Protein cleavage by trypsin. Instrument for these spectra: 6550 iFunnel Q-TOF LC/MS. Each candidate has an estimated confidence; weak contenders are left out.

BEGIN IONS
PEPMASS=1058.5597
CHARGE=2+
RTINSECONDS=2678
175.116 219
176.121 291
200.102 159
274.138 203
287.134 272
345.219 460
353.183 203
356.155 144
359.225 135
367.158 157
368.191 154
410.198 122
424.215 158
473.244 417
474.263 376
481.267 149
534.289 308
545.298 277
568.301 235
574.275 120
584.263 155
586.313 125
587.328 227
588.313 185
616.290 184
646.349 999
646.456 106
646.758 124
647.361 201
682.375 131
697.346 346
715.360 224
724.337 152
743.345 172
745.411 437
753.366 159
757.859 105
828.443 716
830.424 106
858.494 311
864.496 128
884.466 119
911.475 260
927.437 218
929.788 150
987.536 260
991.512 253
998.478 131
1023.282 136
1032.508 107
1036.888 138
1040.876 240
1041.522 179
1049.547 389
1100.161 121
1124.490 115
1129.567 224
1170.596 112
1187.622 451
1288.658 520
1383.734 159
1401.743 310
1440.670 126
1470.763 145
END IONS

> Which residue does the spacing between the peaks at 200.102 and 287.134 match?
Observed difference: 87.032. Matching residue: serine (S). Residue mass: 87.032.

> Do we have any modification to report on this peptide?
Nope.

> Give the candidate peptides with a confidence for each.
GAASSVLELTEAELVTAEAVR 0.99

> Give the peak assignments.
[(175.116, "y1"), (200.102, "b3"), (274.138, "SSV internal"), (287.134, "b4"), (345.219, "y3"), (356.155, "b5-H2O"), (473.244, "b6"), (474.263, "y4"), (545.298, "y5"), (568.301, "b7-H2O"), (586.313, "b7"), (646.349, "y6"), (697.346, "b8-H2O"), (715.360, "b8"), (745.411, "y7"), (828.443, "b9"), (858.494, "y8"), (911.475, "b10-H2O"), (987.536, "y9"), (1049.547, "p-H2O++"), (1129.567, "b12"), (1170.596, "y11-NH3"), (1187.622, "y11"), (1288.658, "y12"), (1383.734, "y13-H2O"), (1401.743, "y13"), (1470.763, "b15")]

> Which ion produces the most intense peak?
That peak, m/z 646.349, is y6: the last 6 residues (TAEAVR), charge 1+.

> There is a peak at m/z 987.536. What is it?
What appears at m/z 987.536 is y9, namely the last 9 residues (ELVTAEAVR), charge 1+.